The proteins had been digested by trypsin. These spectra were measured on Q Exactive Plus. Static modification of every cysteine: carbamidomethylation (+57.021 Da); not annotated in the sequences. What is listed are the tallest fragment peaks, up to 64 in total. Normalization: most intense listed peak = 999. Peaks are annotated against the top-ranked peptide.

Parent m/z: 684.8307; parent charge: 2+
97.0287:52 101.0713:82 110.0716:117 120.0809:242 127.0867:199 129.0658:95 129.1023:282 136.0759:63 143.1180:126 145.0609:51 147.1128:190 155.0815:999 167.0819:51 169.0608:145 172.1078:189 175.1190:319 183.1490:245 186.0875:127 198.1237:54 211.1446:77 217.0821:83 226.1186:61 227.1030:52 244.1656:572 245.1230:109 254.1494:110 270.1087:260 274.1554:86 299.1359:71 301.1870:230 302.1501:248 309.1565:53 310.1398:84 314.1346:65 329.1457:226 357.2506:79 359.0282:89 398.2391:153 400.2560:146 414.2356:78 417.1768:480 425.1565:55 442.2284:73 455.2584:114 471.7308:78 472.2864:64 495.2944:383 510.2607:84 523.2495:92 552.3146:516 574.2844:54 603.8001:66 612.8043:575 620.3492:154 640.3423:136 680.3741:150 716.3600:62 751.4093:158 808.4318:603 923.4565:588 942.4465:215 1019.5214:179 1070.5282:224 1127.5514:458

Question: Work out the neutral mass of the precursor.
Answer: In daltons, 1367.647, from (m/z − 1.00728) × 2.

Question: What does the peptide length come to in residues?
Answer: 15 amino acid residues.

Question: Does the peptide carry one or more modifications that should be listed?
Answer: No, none to report.

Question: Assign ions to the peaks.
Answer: {"y1+ +K": 147.1128, "y2+ +P": 244.1656, "y3+ +G": 301.1870, "y4+ +P": 398.2391, "y5+ +P": 495.2944, "y6+ +G": 552.3146, "y7+ +Q": 680.3741, "y8+ +A": 751.4093, "y9+ +G": 808.4318, "y10+ +D": 923.4565, "y11+ +F": 1070.5282, "y12+ +G": 1127.5514, "y13++ +P": 612.8043, "b2+ +GS": 145.0609, "b4+ +PG": 299.1359, "y1-H2O+": 129.1023, "y13-H2O++": 603.8001, "PG-CO internal": 127.0867, "GA internal": 129.0658, "PG internal": 155.0815, "QG internal": 186.0875, "PGF internal": 302.1501, "GPPG internal": 309.1565, "PGFD internal": 417.1768, "imm(Q)": 101.0713, "imm(F)": 120.0809}

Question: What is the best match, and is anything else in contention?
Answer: GSPGFDGAQGPPGPK (0.99)

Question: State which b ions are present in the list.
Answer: b2 and b4.